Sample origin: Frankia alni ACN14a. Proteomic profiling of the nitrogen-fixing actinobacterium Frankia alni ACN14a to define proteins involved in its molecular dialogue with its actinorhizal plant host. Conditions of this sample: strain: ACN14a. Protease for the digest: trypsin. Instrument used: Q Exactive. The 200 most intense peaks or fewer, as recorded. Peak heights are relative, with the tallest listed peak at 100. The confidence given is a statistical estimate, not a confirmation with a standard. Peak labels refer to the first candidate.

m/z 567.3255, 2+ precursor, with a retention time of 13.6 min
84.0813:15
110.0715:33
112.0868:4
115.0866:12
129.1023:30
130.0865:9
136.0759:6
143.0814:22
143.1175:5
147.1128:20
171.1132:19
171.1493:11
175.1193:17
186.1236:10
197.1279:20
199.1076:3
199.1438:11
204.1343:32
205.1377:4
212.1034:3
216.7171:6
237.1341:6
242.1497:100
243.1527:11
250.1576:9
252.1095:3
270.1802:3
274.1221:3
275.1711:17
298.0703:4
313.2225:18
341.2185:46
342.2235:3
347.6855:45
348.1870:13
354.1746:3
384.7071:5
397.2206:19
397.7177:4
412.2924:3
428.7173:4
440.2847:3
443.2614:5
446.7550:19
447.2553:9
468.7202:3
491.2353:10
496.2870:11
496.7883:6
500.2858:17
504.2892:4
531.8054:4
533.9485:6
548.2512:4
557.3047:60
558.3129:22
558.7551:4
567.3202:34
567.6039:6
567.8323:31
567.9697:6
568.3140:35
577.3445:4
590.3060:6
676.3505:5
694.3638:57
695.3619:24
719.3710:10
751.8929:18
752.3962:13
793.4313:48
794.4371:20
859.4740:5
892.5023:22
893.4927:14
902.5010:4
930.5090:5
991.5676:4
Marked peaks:
| m/z | ion |
|---|---|
| 147.1128 | y1 +K |
| 204.1343 | y2 +G |
| 275.1711 | y3 +A |
| 443.2614 | y5 +PA |
| 500.2858 | y6 +G |
| 557.3047 | y7 +G |
| 694.3638 | y8 +H |
| 347.6855 | y8++ |
| 793.4313 | y9 +V |
| 397.2206 | y9++ |
| 892.5023 | y10 +V |
| 446.7550 | y10++ |
| 991.5676 | y11 +V |
| 496.2870 | y11++ |
| 531.8054 | y12++ +A |
| 143.0814 | b2 +AA |
| 242.1497 | b3 +V |
| 341.2185 | b4 +V |
| 440.2847 | b5 +V |
| 577.3445 | b6 +H |
| 859.4740 | b10 |
| 930.5090 | b11 +A |
| 129.1023 | y1-H2O |
| 130.0865 | y1-NH3 |
| 186.1236 | y2-H2O |
| 115.0866 | a2 |
| 313.2225 | a4 |
| 412.2924 | a5 |
| 143.1175 | int AV-CO |
| 171.1132 | int AV |
| 171.1493 | int VV-CO |
| 199.1438 | int VV |
| 212.1034 | int GGP |
| 237.1341 | int VH |
| 252.1095 | int HGG |
| 270.1802 | int AVV |
| 84.0813 | Imm-K-NH3 |
| 110.0715 | Imm-H |
| 205.1377 | y2 iso1 |
| 243.1527 | b3 iso1 |
| 342.2235 | b4 iso1 |
| 348.1870 | y8++ iso1 |
| 447.2553 | y10++ iso1 |
| 496.7883 | y11++ iso1 |
| 558.3129 | y7 iso1 |
| 695.3619 | y8 iso1 |
| 794.4371 | y9 iso1 |
Top candidate: AAVVVHGGPAAGK 99%
Calculated monoisotopic mass: 1132.6353 Da
Error: +1.0 ppm
Intensity explained: 74%
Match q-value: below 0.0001
Protein match: 3-hydroxyacyl-CoA dehydrogenase (FRAAL3974, Q0RIQ1)
Position in protein: 60-72
Taxon: Frankia alni
Measured neutral mass: 1132.636 Da